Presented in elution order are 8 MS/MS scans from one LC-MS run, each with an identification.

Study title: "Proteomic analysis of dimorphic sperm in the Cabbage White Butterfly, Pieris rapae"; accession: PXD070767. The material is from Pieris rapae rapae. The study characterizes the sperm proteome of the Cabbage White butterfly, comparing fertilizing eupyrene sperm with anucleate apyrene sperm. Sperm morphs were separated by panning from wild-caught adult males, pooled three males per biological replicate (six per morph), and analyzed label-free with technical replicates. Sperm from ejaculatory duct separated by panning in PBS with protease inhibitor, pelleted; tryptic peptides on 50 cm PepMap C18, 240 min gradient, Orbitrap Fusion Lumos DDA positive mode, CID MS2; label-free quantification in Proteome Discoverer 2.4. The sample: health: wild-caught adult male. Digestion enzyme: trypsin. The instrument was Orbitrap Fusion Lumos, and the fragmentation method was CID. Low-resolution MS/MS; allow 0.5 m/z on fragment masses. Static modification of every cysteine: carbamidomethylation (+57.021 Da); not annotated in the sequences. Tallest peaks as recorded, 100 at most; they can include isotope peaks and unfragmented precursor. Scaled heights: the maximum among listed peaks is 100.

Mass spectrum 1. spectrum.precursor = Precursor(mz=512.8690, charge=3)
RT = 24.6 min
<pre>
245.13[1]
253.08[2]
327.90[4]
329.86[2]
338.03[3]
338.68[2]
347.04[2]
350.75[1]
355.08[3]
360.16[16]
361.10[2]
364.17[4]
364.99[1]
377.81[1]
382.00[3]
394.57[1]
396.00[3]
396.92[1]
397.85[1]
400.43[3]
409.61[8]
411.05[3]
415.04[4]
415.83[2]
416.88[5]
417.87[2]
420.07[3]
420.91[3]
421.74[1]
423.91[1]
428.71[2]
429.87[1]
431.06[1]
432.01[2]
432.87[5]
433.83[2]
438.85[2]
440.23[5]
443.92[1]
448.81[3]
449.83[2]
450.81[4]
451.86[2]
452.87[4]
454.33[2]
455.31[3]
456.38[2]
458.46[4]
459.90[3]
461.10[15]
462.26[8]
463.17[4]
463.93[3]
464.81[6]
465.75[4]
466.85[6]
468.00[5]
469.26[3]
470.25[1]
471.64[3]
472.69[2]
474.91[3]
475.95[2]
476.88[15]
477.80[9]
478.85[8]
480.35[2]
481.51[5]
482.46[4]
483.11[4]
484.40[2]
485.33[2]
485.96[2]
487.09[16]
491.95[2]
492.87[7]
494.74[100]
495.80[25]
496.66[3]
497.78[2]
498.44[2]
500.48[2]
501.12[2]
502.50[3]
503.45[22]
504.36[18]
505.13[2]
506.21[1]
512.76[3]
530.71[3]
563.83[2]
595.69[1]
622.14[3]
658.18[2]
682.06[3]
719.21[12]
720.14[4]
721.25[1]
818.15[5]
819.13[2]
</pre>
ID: SSVHSCCPCDTAR
Conf.: high, 90%
Fragment matches:
  347.04 y3+
  360.16 y6++
  411.05 b4+
  622.14 y5+
  658.18 b6+
  719.21 y6+
  720.14 y6+ isotope
  818.15 b7+
  819.13 b7+ isotope

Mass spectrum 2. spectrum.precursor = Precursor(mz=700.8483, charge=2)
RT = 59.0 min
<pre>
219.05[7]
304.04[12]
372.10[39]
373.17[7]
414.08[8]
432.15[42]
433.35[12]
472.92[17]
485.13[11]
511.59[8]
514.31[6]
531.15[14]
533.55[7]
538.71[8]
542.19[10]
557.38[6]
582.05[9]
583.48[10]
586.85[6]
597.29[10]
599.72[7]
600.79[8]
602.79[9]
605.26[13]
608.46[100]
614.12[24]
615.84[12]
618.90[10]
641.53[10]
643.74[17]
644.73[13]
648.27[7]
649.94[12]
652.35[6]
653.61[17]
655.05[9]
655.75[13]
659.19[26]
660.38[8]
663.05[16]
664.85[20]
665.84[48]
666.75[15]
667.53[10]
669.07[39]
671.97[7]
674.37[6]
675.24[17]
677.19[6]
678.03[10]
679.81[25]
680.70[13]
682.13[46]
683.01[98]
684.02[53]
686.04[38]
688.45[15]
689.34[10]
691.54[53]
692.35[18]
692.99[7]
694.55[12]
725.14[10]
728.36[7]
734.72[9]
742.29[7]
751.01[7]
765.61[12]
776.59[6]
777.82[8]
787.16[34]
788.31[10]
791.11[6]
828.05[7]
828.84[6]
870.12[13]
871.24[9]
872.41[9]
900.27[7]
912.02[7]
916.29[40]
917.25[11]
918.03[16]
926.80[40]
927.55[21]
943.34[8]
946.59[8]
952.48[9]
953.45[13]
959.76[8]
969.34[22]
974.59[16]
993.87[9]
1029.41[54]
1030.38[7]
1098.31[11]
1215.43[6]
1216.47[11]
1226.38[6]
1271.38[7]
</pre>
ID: NAWLEQQVQER
Conf.: very high, 99%
Fragment matches:
  304.04 y2+
  372.10 b3+
  373.17 b3+ isotope
  414.08 y3-H2O+
  432.15 y3+
  485.13 b4+
  531.15 y4+
  608.46 y9++
  614.12 b5+
  643.74 y10++
  659.19 y5+
  660.38 y5+ isotope
  691.54 prec-H2O++
  725.14 b6-NH3+
  742.29 b6+
  787.16 y6+
  788.31 y6+ isotope
  916.29 y7+
  917.25 y7+ isotope
  969.34 b8+
  1029.41 y8+
  1030.38 y8+ isotope
  1215.43 y9+
  1226.38 b10+

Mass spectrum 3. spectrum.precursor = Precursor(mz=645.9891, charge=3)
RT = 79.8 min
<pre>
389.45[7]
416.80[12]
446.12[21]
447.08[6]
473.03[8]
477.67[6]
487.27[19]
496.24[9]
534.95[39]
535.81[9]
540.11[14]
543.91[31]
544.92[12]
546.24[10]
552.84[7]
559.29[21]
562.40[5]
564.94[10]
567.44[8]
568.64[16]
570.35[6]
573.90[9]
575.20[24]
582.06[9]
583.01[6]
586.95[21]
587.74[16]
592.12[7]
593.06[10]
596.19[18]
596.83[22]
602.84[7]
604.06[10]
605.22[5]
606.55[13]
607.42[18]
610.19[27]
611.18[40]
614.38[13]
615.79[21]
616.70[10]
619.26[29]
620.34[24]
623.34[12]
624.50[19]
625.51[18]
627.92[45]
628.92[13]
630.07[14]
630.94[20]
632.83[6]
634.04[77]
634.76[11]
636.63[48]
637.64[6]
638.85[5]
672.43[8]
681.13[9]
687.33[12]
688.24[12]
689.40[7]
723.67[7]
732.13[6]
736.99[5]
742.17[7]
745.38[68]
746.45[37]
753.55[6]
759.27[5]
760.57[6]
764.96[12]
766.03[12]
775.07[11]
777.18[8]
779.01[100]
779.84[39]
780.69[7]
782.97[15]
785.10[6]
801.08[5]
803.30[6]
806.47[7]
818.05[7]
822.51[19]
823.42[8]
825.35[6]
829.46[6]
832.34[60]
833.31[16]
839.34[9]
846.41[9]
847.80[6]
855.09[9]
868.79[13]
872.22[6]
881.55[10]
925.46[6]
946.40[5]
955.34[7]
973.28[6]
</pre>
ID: EMEDKVSATLSGLEGELK
Conf.: very high, 99%
Fragment matches:
  446.12 y4+
  447.08 y4+ isotope
  496.24 b9++
  543.91 b10-H2O++
  559.29 y11++ or y16+++
  575.20 y5+
  596.19 b11++
  688.24 y6+
  689.40 y6+ isotope
  732.13 b6+
  745.38 y7+
  746.45 y7+ isotope
  832.34 y8+
  833.31 y8+ isotope

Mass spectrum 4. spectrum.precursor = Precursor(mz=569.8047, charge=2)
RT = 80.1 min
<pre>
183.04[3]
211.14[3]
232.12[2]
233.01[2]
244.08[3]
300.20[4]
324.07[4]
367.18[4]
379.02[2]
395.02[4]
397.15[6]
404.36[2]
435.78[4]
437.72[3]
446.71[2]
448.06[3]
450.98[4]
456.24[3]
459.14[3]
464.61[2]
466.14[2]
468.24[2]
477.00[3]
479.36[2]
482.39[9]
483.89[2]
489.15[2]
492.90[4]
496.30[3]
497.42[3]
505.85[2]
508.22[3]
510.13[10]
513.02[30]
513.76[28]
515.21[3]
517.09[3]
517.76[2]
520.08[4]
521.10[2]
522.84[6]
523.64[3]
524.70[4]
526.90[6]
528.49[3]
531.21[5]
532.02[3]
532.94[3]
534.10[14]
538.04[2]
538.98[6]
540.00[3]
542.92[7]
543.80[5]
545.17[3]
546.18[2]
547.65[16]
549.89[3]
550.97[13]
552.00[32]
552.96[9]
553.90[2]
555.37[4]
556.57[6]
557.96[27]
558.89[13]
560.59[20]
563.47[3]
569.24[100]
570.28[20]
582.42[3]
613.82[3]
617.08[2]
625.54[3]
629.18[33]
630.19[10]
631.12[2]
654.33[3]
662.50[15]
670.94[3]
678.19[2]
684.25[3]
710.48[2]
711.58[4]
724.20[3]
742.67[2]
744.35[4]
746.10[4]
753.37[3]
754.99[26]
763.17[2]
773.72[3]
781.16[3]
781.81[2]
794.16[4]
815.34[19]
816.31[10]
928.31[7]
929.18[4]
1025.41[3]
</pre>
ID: LPLWAYYGR
Conf.: very high, 99%
Fragment matches:
  183.04 a2+
  211.14 b2+
  232.12 y2+
  324.07 b3+
  395.02 y3+
  464.61 y7++
  510.13 b4+
  513.02 y8++
  557.96 y4+
  558.89 y4+ isotope
  560.59 prec-H2O++
  629.18 y5+
  630.19 y5+ isotope
  744.35 b6+
  815.34 y6+
  816.31 y6+ isotope
  928.31 y7+
  929.18 y7+ isotope
  1025.41 y8+

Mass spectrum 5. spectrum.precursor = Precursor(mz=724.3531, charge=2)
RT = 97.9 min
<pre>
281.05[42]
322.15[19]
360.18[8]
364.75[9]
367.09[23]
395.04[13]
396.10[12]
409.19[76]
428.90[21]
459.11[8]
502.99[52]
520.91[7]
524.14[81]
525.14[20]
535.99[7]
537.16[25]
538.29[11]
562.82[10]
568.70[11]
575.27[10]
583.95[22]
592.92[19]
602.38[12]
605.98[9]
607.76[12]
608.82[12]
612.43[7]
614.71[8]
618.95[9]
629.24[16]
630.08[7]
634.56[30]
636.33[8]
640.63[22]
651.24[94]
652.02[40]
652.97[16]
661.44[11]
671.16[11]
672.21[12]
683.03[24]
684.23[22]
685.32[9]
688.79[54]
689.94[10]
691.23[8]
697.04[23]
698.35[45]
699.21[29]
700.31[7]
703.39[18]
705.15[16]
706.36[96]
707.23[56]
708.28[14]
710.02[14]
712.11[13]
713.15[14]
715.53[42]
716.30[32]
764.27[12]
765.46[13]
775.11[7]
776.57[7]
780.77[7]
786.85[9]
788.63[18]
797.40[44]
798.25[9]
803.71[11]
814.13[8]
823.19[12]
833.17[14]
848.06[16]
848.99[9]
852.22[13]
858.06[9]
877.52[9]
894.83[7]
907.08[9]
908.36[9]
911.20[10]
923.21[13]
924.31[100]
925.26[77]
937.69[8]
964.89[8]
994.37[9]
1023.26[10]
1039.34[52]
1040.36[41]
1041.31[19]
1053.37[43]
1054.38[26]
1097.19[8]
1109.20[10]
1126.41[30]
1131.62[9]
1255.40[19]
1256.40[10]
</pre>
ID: [Gln->pyro-Glu]-QGLLECINQSFR
Conf.: very high, 99%
Fragment matches:
  322.15 y2+
  367.09 a4+
  395.04 b4+
  409.19 y3+
  524.14 b5+
  525.14 b5+ isotope
  537.16 y4+
  538.29 y4+ isotope
  651.24 y5+
  715.53 prec-H2O++
  764.27 y6+
  797.40 b7+
  798.25 b7+ isotope
  924.31 y7+
  1039.34 b9+
  1040.36 b9+ isotope
  1053.37 y8+
  1054.38 y8+ isotope
  1126.41 b10+
  1255.40 b11-H2O+
  1256.40 b11-H2O+ isotope

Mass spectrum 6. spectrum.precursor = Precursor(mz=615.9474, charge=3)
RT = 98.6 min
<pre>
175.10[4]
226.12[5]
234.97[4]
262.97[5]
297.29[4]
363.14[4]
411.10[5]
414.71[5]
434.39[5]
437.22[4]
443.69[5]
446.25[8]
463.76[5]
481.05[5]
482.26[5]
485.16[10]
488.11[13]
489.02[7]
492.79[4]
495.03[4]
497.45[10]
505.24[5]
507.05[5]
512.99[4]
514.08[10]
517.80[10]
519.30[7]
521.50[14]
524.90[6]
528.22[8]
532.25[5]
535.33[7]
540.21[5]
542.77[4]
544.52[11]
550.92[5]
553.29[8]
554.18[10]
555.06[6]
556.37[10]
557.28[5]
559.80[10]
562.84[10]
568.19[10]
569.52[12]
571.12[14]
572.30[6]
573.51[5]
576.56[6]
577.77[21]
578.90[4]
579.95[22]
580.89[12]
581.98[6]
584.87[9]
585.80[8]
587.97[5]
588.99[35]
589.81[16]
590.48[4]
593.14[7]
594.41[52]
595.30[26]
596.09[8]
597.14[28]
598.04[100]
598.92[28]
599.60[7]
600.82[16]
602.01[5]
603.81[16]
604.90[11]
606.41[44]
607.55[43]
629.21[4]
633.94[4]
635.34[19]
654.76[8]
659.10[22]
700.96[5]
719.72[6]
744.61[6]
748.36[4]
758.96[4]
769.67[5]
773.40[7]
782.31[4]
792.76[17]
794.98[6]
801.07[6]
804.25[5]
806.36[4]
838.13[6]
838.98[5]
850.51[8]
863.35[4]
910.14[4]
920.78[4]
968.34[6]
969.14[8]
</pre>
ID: FDPQGNFMANFMEAVK
Conf.: high, 90%
Fragment matches:
  262.97 b2+
  446.25 y4+
  488.11 b4+
  528.22 b5-NH3+
  594.41 y10++
  635.34 b11++
  659.10 b6+
  792.76 y14++
  806.36 b7+

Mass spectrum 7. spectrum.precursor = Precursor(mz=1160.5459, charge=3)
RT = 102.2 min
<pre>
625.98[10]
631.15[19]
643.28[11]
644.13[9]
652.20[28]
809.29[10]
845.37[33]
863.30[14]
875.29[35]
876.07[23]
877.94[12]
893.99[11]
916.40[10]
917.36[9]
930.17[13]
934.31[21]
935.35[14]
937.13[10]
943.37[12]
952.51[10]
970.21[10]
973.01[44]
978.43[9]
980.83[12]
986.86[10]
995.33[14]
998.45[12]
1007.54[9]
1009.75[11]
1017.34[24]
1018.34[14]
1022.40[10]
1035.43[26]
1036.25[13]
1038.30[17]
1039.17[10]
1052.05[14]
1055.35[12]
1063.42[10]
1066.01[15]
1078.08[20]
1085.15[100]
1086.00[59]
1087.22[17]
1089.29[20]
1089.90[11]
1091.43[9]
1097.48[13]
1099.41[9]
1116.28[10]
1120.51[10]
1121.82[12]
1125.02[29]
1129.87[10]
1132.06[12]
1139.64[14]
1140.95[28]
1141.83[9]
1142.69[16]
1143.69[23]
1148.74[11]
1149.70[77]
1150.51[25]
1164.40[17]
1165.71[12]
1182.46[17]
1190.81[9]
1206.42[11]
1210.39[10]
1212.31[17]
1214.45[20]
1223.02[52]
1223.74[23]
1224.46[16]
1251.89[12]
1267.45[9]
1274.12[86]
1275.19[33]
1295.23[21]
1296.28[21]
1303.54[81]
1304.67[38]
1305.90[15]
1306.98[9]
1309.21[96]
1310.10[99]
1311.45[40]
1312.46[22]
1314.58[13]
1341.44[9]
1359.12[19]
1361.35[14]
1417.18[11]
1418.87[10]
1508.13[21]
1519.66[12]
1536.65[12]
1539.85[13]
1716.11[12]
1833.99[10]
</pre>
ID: LAEEYGTVATFEPQPIEDWPGNGTFVYFSSK
Conf.: very high, 99%
Fragment matches:
  631.15 y5+
  845.37 b8-H2O+
  863.30 b8+
  916.40 b9-H2O+
  934.31 b9+
  935.35 b9+ isotope
  978.43 y8+
  1035.43 y9+ or b10+
  1085.15 y19++
  1149.70 y20++
  1182.46 b11+
  1206.42 y11+
  1223.02 y21++ or b22++
  1303.54 y12+
  1304.67 y12+ isotope
  1309.21 y23++
  1311.45 b12+
  1312.46 b12+ isotope
  1359.12 y24++
  1519.66 b14-NH3+ or y27++
  1536.65 b14+

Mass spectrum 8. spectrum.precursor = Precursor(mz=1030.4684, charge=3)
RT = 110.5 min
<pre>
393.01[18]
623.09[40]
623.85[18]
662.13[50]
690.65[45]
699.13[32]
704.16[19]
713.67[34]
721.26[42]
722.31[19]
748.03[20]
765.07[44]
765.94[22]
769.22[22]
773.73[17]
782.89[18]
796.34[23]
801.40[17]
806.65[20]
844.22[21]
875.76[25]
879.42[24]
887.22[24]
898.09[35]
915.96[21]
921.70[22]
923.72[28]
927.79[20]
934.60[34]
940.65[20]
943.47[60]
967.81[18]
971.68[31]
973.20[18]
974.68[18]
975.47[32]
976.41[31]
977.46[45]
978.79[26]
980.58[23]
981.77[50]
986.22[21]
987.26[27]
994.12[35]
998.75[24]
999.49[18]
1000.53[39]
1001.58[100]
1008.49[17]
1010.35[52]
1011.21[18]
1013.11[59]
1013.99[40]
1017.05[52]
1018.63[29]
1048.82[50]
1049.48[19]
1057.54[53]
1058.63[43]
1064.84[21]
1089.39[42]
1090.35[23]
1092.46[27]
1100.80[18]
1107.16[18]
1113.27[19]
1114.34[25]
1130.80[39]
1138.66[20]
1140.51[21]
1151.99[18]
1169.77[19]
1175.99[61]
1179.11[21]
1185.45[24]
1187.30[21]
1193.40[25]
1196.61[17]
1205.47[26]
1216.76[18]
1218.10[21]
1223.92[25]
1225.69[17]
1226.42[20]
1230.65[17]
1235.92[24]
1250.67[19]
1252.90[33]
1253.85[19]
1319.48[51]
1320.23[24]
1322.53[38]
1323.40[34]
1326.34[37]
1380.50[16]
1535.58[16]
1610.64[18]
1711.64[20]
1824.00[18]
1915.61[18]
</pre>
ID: FYQFLNYLDGGSFGTGPIDEFVDAM[Oxidation]NR
Conf.: high, 90%
Fragment matches:
  699.13 b5+
  704.16 y6-NH3+
  721.26 y6+
  722.31 y6+ isotope
  769.22 y14++
  796.34 b6-NH3+ or b14-H2O++
  943.47 y18++
  1057.54 y20++
  1089.39 b8+
  1090.35 b8+ isotope
  1175.99 b21-H2O++
  1185.45 b21++
  1225.69 y10+ or b22-H2O++
  1252.90 y23++
  1322.53 y11+
  1323.40 y11+ isotope
  1326.34 y24++